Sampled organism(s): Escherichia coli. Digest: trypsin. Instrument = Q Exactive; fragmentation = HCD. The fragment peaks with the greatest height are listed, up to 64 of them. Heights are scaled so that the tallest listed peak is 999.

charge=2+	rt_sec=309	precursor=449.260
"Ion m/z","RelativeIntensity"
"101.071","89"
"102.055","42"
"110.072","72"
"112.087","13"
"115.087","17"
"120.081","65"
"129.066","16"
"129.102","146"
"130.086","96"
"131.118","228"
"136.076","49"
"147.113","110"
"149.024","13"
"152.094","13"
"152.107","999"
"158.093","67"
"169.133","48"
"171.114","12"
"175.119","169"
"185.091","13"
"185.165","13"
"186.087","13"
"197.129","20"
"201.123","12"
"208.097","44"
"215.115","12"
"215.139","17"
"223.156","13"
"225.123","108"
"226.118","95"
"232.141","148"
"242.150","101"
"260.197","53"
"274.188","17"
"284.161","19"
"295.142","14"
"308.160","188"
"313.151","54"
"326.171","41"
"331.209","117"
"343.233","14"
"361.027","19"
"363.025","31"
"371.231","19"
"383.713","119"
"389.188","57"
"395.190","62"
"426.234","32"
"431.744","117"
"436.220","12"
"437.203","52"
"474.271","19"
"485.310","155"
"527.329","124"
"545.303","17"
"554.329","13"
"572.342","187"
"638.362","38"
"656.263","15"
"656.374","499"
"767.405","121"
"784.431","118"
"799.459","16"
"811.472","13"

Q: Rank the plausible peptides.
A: {"LQEK[Crotonyl]VGR": "almost certain"}

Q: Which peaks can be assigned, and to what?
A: 175.119 is y1, 232.141 is y2, 331.209 is y3, 527.329 is y4, 656.374 is y5, 784.431 is y6, 242.150 is b2, 284.161 is b4^2, 158.093 is y1-NH3, 215.115 is y2-NH3, 638.362 is y5-H2O, 767.405 is y6-NH3, 383.713 is y6-H2O^2, 225.123 is b2-NH3, 101.071 is imm(Q), 102.055 is imm(E), 112.087 is imm(R-NH3)

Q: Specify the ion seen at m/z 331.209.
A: The ion at m/z 331.209 is y3, corresponding to the last 3 residues (VGR), charge 1+.

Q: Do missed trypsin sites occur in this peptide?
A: No site was missed.

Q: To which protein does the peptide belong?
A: Ribosomal protein uS12 methylthiotransferase RimO (rimO, P0AEI5), residues 375 to 381.